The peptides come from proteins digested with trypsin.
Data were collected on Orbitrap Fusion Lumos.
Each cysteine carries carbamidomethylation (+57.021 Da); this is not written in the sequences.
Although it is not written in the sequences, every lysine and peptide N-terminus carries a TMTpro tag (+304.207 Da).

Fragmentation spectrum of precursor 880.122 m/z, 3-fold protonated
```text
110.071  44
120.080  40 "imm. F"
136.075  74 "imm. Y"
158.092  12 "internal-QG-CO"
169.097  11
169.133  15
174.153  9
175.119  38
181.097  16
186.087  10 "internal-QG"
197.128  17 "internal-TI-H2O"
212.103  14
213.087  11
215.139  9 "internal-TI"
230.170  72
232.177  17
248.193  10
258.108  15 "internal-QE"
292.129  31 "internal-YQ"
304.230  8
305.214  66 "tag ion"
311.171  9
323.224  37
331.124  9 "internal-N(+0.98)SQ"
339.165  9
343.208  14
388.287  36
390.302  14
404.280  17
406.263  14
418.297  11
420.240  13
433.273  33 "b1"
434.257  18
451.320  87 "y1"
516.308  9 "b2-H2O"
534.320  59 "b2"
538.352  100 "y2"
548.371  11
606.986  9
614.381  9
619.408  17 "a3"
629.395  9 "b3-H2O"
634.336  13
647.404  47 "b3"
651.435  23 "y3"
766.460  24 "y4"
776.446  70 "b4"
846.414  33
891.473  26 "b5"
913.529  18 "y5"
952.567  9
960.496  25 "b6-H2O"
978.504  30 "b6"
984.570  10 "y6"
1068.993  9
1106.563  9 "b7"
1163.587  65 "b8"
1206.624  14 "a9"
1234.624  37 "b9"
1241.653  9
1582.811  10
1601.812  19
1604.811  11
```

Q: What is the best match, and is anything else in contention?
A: QTIEN(+0.98)SQGAYQEAFDISK [almost certain]

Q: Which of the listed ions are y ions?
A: y1, y2, y3, y4, y5 and y6.

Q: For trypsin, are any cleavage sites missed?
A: Count: 0.